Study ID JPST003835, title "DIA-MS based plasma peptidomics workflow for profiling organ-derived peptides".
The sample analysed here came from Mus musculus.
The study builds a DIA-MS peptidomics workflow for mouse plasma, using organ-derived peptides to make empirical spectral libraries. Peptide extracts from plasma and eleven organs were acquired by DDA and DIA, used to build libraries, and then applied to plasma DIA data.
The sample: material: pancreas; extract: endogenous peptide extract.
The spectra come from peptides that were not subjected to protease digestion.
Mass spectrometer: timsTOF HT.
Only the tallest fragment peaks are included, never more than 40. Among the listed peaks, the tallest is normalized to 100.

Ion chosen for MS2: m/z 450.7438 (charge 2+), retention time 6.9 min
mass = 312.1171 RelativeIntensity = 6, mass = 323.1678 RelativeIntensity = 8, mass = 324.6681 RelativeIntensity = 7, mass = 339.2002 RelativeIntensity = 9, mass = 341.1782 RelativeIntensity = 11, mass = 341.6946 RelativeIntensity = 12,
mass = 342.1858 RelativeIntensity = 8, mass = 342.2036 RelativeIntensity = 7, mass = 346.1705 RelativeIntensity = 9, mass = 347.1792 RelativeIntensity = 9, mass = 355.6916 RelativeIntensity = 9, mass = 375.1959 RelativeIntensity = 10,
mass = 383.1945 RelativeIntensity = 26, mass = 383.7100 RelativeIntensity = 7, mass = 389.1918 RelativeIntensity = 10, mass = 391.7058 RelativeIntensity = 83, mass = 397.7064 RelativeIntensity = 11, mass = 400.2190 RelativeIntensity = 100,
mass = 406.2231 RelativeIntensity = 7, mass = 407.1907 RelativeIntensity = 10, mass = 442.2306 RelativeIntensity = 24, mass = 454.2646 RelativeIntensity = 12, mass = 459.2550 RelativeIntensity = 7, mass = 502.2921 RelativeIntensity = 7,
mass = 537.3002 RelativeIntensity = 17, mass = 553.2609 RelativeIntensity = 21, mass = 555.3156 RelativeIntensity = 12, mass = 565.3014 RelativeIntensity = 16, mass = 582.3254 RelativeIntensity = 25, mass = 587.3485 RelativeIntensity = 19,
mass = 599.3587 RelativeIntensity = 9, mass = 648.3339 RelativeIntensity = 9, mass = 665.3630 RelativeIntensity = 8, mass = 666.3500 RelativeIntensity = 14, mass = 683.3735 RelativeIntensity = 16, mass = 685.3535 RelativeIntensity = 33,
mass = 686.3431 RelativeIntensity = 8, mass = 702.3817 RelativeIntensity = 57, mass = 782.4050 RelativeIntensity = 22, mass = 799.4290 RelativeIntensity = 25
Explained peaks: 346.1705: y3, 459.2550: y4, 587.3485: y5, 702.3817: y6, 799.4290: y7, 400.2190: y7²⁺, 442.2306: b4, 555.3156: b5, 683.3735: b6, 342.1858: b6²⁺, 406.2231: b7²⁺, 685.3535: y6-NH3, 782.4050: y7-NH3, 391.7058: y7-NH3²⁺, 537.3002: b5-H2O, 665.3630: b6-H2O, 666.3500: b6-NH3, 397.7064: b7-NH3²⁺, 454.2646: int(PDKL), 582.3254: int(PDKLQ)
Assignment: TPDKLQQA (0.99)
Elemental formula: C38H65N11O14; Monoisotopic mass: 899.4712 Da; Error: +2.0 ppm; Bonds covered: 7 of 7; Measured neutral mass: 899.473 Da; Residues the ladder does not order: none